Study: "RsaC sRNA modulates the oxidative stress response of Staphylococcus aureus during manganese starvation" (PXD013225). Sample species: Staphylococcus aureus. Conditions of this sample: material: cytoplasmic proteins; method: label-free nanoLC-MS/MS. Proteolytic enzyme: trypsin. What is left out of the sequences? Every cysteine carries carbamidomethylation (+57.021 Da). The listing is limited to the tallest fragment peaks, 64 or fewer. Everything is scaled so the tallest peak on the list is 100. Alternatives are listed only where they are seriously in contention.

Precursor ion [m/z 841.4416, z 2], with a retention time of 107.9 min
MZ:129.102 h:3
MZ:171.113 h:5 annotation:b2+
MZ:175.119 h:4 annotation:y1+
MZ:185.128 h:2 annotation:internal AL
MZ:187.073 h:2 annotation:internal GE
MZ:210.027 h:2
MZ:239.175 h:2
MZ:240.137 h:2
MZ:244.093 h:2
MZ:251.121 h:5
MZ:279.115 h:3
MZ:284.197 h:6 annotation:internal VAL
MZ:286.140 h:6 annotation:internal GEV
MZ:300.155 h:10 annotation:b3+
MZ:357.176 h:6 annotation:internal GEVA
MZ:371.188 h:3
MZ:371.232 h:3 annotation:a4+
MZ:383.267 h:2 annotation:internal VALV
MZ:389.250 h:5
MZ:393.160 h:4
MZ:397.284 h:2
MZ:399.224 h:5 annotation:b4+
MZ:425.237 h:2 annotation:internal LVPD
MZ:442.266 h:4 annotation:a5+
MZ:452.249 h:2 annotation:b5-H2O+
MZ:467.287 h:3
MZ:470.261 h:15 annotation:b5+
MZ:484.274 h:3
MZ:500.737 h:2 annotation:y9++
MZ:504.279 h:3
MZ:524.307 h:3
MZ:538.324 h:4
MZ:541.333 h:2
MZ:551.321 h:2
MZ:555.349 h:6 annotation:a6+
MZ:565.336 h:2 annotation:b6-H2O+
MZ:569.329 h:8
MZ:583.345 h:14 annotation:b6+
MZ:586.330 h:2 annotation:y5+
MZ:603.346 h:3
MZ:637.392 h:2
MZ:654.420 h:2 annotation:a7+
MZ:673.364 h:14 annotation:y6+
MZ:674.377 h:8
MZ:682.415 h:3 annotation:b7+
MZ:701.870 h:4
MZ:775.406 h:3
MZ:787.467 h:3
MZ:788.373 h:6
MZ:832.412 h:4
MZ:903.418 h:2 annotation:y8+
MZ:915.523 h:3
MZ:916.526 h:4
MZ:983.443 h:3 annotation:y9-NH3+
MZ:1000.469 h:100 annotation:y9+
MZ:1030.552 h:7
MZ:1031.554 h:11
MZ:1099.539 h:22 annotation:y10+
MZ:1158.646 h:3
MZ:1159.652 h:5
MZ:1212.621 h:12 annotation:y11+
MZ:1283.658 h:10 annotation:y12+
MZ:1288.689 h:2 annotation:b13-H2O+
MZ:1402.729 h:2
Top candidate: LGEVALVPDDSPISNR, very high, 99%
Molecular formula: C72H120N20O26 | Calculated mass: 1680.8683 Da | Precursor mass error: +0.2 ppm | Cleavages seen: 10 of 15 | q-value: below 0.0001 | Observed mass: 1680.869 Da
Probably mixed in: MFNEKDQLAVDTLR (2+), giving 279.115 -> b2+; 389.250 -> y3+; 393.160 -> b3+; 504.279 -> y4+; 603.346 -> y5+; 787.467 -> y7+; 915.523 -> y8+; 1030.552 -> y9+; 1158.646 -> y10+